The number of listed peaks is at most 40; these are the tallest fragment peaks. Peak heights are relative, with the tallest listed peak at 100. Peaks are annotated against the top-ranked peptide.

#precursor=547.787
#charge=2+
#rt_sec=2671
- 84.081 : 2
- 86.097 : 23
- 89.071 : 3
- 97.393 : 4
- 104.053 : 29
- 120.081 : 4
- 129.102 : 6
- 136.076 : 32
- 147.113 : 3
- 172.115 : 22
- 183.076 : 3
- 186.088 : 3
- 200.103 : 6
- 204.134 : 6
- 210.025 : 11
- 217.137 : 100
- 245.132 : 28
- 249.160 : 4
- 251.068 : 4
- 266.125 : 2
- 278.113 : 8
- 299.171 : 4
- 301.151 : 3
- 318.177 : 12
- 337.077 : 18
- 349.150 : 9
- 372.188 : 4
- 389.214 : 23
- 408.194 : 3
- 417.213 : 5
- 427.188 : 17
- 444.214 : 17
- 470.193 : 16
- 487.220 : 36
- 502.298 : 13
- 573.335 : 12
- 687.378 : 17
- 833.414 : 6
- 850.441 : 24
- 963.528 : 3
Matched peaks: 147.113 (y1) | 204.134 (y2) | 318.177 (y3) | 389.214 (y4) | 502.298 (y5) | 573.335 (y6) | 687.378 (y7) | 850.441 (y8) | 963.528 (y9) | 245.132 (b2) | 408.194 (b3) | 129.102 (y1-18) | 301.151 (y3-17) | 372.188 (y4-17) | 833.414 (y8-17) | 417.213 (y8-17^2) | 217.137 (a2) | 186.088 (NA internal) | 278.113 (YN internal) | 299.171 (NAI internal) | 349.150 (YNA internal) | 84.081 (immonium K-17) | 86.097 (immonium L/I) | 104.053 (immonium M) | 136.076 (immonium Y)
Suggested sequence: MLYNAIANGK [confident]
Modified residues: none | Molecular formula: C48H79N13O14S | Matched intensity: 69% | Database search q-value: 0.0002 | From protein: Catalase (PLOB_00046201, A0ABN8PNA4) | Protein positions: 261-270 | Species: Porites lobata | Neutral mass: 1093.559 Da

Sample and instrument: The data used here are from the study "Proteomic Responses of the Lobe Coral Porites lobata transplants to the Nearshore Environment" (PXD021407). The sample was taken from Porites lobata. Experimental condition: material: coral fragment; extract: host S9 post-mitochondrial protein fraction, tryptic digest. The digestion used trypsin. Acquisition details: instrument Q Exactive, fragmentation HCD.